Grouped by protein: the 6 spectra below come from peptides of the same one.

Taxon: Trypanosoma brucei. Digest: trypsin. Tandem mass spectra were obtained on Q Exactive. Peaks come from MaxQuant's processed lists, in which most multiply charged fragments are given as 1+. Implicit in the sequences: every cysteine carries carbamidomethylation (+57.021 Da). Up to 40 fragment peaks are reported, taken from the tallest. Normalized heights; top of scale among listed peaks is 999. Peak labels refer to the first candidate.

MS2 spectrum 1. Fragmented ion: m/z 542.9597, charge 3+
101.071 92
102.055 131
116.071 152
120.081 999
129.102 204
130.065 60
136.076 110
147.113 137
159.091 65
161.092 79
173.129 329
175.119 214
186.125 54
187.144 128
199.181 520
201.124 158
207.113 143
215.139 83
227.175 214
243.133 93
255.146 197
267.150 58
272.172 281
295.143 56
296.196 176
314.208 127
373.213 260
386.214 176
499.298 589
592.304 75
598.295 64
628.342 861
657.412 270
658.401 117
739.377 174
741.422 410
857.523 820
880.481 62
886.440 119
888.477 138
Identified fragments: 175.12 y1 +R | 272.17 y2 +P | 386.21 y3 +N | 499.30 y4 +L | 628.34 y5 +E | 741.42 y6 +L | 592.30 b5 | 739.38 b6 +F | 886.44 b7 +F | 255.15 y2-17 | 161.09 a2 | 215.14 internal-LE-28 | 243.13 internal-LE | 267.15 internal-FF-28 | 295.14 internal-FF | 101.07 imm(Q) | 102.06 imm(E) | 120.08 imm(F)
Plausible peptides: {"STQKFFFLELNPR": 0.99}

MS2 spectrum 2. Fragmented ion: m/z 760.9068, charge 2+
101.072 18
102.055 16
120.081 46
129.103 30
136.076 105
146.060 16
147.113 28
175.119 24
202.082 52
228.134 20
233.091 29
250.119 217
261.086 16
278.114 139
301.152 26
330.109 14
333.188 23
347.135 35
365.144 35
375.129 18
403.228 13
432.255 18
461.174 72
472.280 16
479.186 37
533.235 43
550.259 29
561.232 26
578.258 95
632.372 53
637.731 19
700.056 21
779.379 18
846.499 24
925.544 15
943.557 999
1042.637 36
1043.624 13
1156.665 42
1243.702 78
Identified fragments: 175.12 y1 +R | 333.19 y3 +TG | 432.26 y4 +V | 632.37 y6 +SI | 846.50 y8 +TI | 943.56 y9 +P | 472.28 y9^2 | 1042.64 y10 +V | 1156.67 y11 +N | 1243.70 y12 +S | 278.11 b2 +NY | 365.14 b3 +S | 479.19 b4 +N | 578.26 b5 +V | 925.54 y9-18 | 261.09 b2-17 | 347.14 b3-18 | 461.17 b4-18 | 561.23 b5-17 | 250.12 a2 | 550.26 a5 | 202.08 internal-SN | 301.15 internal-SNV | 136.08 imm(Y)
Plausible peptides: {"NYSNVPTISIVTGR": 0.99}

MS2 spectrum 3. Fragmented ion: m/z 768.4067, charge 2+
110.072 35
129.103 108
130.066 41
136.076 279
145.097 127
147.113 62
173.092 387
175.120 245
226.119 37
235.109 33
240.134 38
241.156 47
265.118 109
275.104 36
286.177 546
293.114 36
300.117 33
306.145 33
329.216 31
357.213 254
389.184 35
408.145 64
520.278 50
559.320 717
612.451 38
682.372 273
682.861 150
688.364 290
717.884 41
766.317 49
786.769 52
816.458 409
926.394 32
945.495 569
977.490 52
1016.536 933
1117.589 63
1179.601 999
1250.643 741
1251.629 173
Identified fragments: 175.12 y1 +R | 559.32 y5 | 688.36 y6 +E | 816.46 y7 +K | 945.50 y8 +E | 1016.54 y9 +A | 1179.60 y10 +Y | 1250.64 y11 +A | 682.37 y12^2 +I | 717.88 y13^2 +A | 173.09 b2 +TA | 286.18 b3 +I | 357.21 b4 +A | 520.28 b5 +Y | 977.49 b9 | 145.10 a2 | 329.22 a4 | 235.11 internal-AY | 306.15 internal-AYA | 136.08 imm(Y)
Plausible peptides: {"TAIAYAEKEPSSLR": 0.99}

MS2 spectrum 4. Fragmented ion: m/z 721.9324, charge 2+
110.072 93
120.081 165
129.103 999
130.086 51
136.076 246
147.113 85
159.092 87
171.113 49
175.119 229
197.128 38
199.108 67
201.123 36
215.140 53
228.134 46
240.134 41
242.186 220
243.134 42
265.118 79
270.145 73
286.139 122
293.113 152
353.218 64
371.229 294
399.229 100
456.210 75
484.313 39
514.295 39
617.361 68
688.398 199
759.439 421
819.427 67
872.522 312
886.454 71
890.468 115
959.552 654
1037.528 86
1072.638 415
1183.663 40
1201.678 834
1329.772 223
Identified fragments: 175.12 y1 +R | 617.36 y5 | 688.40 y6 +A | 759.44 y7 +A | 872.52 y8 +L | 959.55 y9 +S | 1072.64 y10 +L | 1201.68 y11 +E | 1329.77 y12 +K | 242.19 b2 +LK | 371.23 b3 +E | 484.31 b4 +L | 1183.66 y11-18 | 353.22 b3-18 | 197.13 internal-TL-18 | 201.12 internal-LS | 215.14 internal-TL | 243.13 internal-EL
Plausible peptides: {"LKELSLAATLVER": 0.99}

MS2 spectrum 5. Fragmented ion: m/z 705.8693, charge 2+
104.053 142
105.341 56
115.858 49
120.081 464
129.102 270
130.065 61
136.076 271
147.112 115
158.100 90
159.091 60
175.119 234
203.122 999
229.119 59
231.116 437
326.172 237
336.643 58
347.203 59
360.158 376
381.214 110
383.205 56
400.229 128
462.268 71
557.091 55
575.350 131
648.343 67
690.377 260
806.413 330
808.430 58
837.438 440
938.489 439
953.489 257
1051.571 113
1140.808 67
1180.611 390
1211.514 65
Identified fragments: 175.12 y1 +R | 462.27 y4 +SSL | 575.35 y5 +L | 690.38 y6 +D | 837.44 y7 +F | 938.49 y8 +T | 1051.57 y9 +L | 1180.61 y10 +E | 231.12 b2 +MV | 360.16 b3 +E | 203.12 a2 | 229.12 internal-VE | 104.05 imm(M) | 120.08 imm(F)
Plausible peptides: {"MVELTFDLSSLR": 0.99}

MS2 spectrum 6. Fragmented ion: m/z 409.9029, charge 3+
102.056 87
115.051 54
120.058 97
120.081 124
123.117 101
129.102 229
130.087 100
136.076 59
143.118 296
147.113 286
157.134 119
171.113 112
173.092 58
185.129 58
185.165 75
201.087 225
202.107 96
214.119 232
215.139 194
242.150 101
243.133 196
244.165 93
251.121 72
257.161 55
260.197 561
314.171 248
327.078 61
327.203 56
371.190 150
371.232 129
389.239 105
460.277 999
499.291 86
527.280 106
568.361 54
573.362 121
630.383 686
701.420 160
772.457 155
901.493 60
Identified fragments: 147.11 y1 +K | 260.20 y2 +I | 389.24 y3 +E | 460.28 y4 +A | 573.36 y5 +I | 630.38 y6 +G | 701.42 y7 +A | 772.46 y8 +A | 901.49 y9 +E | 115.05 b2 +GG | 214.12 b3 +V | 327.20 b4 +L | 527.28 b6 +EA | 129.10 y1-18 | 130.09 y1-17 | 371.23 y3-18 | 499.29 a6 | 143.12 internal-GI-28 | 157.13 internal-IA-28 | 171.11 internal-GI | 173.09 internal-EA-28 | 185.13 internal-IA | 201.09 internal-EA | 215.14 internal-LE-28 | 242.15 internal-AGI | 243.13 internal-LE | 314.17 internal-LEA | 102.06 imm(E)
Plausible peptides: {"GGVLEAAGIAEIK": 0.99}

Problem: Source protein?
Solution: Acetyl-CoA carboxylase, putative (Tb08.10K10.720, Q57YR7).